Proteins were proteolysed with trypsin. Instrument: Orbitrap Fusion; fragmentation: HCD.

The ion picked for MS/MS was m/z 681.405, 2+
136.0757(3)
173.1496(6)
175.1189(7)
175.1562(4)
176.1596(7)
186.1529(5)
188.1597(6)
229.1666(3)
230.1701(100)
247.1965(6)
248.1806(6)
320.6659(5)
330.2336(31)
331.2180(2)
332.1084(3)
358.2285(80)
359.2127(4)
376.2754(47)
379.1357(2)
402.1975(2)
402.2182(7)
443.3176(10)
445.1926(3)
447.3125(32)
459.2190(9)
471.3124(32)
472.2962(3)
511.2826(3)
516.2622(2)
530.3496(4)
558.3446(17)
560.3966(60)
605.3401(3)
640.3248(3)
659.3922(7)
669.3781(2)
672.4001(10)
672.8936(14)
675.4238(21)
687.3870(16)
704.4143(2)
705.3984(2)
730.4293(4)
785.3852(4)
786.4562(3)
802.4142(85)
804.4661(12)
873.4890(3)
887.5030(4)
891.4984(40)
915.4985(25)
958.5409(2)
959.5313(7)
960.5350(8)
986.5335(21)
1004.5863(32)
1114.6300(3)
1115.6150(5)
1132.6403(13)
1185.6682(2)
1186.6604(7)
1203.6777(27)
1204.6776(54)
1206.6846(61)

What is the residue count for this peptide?
Length: 8 residues.

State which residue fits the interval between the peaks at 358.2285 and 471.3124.
The spacing of 113.0839 matches leucine or isoleucine (L/I), whose residue mass is 113.0841.

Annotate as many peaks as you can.
376.2754 [y1 +K(tmt)], 447.3125 [y2 +A], 560.3966 [y3 +L], 675.4238 [y4 +D], 804.4661 [y5 +E], 891.4984 [y6 +S], 1004.5863 [y7 +L], 358.2285 [b1 +(tmt)-Q], 471.3124 [b2 +L], 558.3446 [b3 +S], 687.3870 [b4 +E], 802.4142 [b5 +D], 915.4985 [b6 +L], 986.5335 [b7 +A], 786.4562 [y5-H2O], 873.4890 [y6-H2O], 669.3781 [b4-H2O], 785.3852 [b5-NH3], 330.2336 [a1], 443.3176 [a2], 530.3496 [a3], 659.3922 [a4], 887.5030 [a6], 958.5409 [a7], 672.4001 [precursor-H2O²⁺], 672.8936 [precursor-NH3²⁺], 332.1084 [int(SED)], 445.1926 [int(LSED)], 230.1701 [intact tag]

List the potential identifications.
(tmt)-QLSEDLAK(tmt)
Confidence: 0.99

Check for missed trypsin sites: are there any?
There are none.

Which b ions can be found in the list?
b1, b2, b3, b4, b5, b6 and b7.

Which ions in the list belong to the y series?
y1, y2, y3, y4, y5, y6 and y7.

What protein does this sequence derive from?
ATP binding cassette subfamily A member 3, isoform B (Abca3, Q9VRG4), residues 1478 to 1485.